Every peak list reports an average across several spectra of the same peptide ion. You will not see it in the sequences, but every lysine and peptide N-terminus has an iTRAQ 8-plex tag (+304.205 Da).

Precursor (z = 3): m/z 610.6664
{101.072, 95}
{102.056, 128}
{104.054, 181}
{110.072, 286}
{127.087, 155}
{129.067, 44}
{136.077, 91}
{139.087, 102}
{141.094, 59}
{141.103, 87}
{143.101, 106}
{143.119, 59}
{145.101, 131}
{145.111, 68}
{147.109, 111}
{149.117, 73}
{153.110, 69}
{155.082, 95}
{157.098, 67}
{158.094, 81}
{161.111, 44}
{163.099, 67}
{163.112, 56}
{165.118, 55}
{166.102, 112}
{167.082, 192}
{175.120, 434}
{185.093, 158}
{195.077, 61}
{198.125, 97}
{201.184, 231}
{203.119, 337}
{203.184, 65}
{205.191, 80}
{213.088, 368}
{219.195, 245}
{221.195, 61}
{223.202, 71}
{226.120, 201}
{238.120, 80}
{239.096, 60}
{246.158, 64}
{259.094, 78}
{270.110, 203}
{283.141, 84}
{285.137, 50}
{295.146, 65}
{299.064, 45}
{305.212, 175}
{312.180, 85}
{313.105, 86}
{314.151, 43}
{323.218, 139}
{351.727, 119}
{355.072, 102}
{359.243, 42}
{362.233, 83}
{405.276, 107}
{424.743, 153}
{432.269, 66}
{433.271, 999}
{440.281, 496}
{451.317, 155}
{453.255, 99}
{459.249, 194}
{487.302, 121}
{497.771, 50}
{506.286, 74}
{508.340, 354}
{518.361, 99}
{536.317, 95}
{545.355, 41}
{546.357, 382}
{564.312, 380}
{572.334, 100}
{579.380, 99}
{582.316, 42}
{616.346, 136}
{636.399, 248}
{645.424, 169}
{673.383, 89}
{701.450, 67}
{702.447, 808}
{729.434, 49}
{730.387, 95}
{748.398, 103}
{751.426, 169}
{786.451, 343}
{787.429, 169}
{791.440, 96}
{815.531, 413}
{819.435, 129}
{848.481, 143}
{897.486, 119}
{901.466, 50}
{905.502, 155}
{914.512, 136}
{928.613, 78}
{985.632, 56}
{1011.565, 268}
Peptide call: QMPSAPQGLEQLAR
Chance of being right: 99%
Mods: only the fixed ones
Elemental formula: C71[13C]7H132N23[15N]O24S
Calculated monoisotopic mass: 1828.9772 Da
Organism: Escherichia coli
Order not shown by the fragments: P3-S4
Matched peaks: 101.07: immonium Q, 102.06: immonium E, 104.05: immonium M, 158.09: y(1)-NH3, 175.12: y(1), 246.16: y(2), 283.14: int PQG, 305.21: whole tag, 359.24: y(3), 405.28: a(1), 433.27: b(1), 487.30: y(4), 497.77: y(9)-NH3^2, 506.29: y(9)^2, 536.32: a(2), 564.31: b(2), 616.35: y(5), 729.43: y(6), 730.39: b(4)-H2O, 748.40: b(4), 786.45: y(7), 791.44: a(5), 819.44: b(5), 897.49: y(8)-NH3, 914.51: y(8), 1011.57: y(9)

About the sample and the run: Sampled organism(s): Escherichia coli. Tandem mass spectra were obtained by HCD.